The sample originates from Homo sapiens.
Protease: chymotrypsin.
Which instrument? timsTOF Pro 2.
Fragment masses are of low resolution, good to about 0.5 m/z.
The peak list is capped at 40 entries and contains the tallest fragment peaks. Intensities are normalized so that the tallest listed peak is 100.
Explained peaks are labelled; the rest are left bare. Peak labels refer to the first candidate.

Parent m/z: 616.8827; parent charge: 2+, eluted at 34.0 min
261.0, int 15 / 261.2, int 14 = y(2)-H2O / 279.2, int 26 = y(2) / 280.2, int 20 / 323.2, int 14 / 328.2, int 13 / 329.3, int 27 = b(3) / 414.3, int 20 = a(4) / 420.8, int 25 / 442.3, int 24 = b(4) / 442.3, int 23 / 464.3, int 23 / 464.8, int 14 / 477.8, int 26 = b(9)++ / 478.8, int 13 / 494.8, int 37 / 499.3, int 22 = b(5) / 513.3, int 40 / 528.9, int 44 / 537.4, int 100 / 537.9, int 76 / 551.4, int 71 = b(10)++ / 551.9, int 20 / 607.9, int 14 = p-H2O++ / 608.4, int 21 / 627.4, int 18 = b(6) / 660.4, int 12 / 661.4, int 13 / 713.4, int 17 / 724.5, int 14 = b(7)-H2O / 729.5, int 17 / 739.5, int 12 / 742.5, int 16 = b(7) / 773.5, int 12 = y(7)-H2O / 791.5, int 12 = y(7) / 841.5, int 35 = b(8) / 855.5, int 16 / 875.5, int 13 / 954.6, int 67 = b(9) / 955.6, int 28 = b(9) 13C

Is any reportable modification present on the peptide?
Negative.

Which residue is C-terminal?
It is leucine or isoleucine (L/I).

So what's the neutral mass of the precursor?
Neutral mass: 1231.751 Da; formula: (m/z − 1.00728) × 2.

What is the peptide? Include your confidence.
KSLLGKDVLFL [99%]

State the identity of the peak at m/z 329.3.
The signal at m/z 329.3 corresponds to b(3), namely the first 3 residues (KSL), charge 1+.